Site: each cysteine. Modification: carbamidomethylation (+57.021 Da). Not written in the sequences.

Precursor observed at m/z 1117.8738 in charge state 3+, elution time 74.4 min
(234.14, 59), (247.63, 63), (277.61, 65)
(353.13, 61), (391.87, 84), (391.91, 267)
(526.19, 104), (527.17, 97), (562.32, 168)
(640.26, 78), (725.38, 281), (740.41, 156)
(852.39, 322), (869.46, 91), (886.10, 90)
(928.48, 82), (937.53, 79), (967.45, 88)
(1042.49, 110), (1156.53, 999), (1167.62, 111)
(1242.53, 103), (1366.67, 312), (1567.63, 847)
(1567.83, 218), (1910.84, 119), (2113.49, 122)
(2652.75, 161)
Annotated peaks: 234.14 (y2 +SK); 562.32 (y5 +SQL); 725.38 (y6 +Y); 937.53 (y8 +IV); 740.41 (b6); 869.46 (b7 +E); 1156.53 (b10 +GDD); 1366.67 (b12 +PI)
Sequence: [-17.0265]-QRYPVIEGDDPIQAETDFQNDIVYSQLSK
Confidence: strong, 90%
Close rivals: none found
PTMs: cyclisation to pyroglutamate on the N-terminus; Error: +1.6 ppm; Bond coverage: 8 of 28; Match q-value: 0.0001; Protein: SBF2 domain-containing protein (G4M0L4); Location: 275-303; Taxon: Schistosoma mansoni; Precursor neutral mass: 3350.600 Da; Residues whose order the peaks leave open: Q1-I6, G8-D10, P11-I12, Q13-D21, I22-V23, S25-L27, S28-K29

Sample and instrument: The sample was taken from Schistosoma mansoni. The sample: material: esophageal fragment; time: adult, 45 days after mouse infection. Enzyme used for proteolysis: trypsin.